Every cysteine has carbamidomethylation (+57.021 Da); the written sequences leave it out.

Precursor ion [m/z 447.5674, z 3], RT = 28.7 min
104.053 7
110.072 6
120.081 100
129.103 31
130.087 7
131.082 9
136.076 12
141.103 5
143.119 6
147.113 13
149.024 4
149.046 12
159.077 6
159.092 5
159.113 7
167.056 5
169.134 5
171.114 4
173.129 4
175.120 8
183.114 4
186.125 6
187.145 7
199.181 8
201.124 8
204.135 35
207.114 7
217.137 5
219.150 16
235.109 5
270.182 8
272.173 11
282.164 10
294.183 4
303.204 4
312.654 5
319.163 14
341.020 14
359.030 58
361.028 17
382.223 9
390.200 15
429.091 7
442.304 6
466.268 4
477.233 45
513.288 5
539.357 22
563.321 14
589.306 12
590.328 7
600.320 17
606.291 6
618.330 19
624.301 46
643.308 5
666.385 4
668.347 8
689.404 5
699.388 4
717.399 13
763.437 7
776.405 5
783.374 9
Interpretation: KIGMTSVFSADGK
Probability: 99%
Modifications: none
Bonds covered: 7 of 12
Neutral mass: 1339.680 Da
Residues whose order the peaks leave open: K1-S6
Interpreted peaks: 104.053 imm(M), 120.081 imm(F), 129.103 y1-H2O, 130.087 y1-NH3, 131.082 internal SA-CO, 141.103 b3-H2O++, 143.119 internal IG-CO, 147.113 y1, 159.077 internal SA, 171.114 internal IG, 186.125 y2-H2O, 204.135 y2, 207.114 b4-NH3++, 235.109 internal FS, 312.654 y6++, 319.163 y3, 390.200 y4, 477.233 y5, 513.288 b5-H2O, 600.320 b6-H2O, 606.291 y6-H2O, 618.330 b6, 624.301 y6, 689.404 a7, 699.388 b7-H2O, 717.399 b7

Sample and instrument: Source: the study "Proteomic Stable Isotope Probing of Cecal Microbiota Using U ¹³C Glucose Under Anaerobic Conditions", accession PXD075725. Proteins extracted from anaerobic cultures, FASP trypsin digestion (30 kDa filters), desalted; 1 µg peptides on XSelect CSH C18 nanoLC, 90 min gradient, Orbitrap Fusion DDA, HCD MS2 at 30,000 resolution, 5 m/z isolation window. Recorded for this sample: organism: mouse cecal microbiota; treatment: 100% U-13C glucose labelling; medium: deoxygenated M9 medium with 0.3 g/L sodium thioglycolate; setting: anaerobic incubation. The protease used was trypsin. The peptide ions were fragmented by HCD; the mass spectrometer was Orbitrap Fusion Lumos.